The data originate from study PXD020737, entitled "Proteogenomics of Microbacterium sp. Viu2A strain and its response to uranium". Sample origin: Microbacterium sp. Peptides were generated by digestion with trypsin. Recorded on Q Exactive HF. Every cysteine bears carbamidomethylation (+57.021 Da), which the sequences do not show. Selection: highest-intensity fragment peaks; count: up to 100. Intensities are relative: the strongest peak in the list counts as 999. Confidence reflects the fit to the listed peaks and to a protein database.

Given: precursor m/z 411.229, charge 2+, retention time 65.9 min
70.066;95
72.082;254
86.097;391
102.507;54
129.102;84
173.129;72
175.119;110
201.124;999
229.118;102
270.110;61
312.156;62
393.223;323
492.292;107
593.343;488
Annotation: 175.119 y1, 393.223 y3, 492.292 y4, 593.343 y5, 229.118 b2, 312.156 b3-H2O, 201.124 a2, 72.082 immonium V, 86.097 immonium L/I
Peptide matches:
- DLTVAFR: near certain, 98%
PTMs: none
Chemical formula: C37H60N10O11
Calculated mass: 820.4443 Da
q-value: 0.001
Source protein: ABC transporter ATP-binding protein (NMQ05_11845, A0ACD4B2I8)
Residues: 16-22
Precursor neutral mass: 820.443 Da